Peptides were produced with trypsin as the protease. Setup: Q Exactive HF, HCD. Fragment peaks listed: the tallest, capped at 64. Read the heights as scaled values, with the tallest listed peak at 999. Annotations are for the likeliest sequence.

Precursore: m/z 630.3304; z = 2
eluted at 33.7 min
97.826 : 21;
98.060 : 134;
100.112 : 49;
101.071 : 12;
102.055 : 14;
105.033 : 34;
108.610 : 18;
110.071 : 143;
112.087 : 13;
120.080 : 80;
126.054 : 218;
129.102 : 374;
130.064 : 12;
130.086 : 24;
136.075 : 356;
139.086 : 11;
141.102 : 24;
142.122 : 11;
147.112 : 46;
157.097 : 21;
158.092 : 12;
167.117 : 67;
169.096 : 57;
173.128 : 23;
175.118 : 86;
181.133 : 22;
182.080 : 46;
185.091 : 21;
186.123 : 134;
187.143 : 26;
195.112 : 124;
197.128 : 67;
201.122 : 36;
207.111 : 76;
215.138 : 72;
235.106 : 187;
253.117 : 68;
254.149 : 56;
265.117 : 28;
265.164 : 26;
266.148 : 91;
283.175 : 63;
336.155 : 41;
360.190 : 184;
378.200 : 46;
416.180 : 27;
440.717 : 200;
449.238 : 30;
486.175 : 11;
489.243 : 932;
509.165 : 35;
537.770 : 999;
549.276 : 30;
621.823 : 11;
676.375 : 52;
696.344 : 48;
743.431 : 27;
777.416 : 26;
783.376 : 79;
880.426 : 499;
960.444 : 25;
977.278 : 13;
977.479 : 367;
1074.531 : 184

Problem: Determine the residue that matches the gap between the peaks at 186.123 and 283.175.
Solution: A gap of 97.052 fits proline (P), residue mass 97.053.

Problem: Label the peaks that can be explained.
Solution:
175.12,y1 +R
549.28,y4 +SWT
696.34,y5 +F
783.38,y6 +S
880.43,y7 +P
440.72,y7 2+
977.48,y8 +P
489.24,y8 2+
1074.53,y9 +P
537.77,y9 2+
186.12,b2 +GK
283.18,b3 +P
158.09,y1-NH3
960.44,y8-NH3
169.10,b2-NH3
265.16,b3-H2O
266.15,b3-NH3
157.10,int. PS-CO
167.12,int. PP-CO
185.09,int. PS
195.11,int. PP
207.11,int. SF-CO
235.11,int. SF
112.09,immonium R-NH3
120.08,immonium F

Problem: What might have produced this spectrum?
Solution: GKPPPSFSWTR (confidence 99%)

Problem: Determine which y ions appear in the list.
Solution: y1, y4, y5, y6, y7, y8 and y9.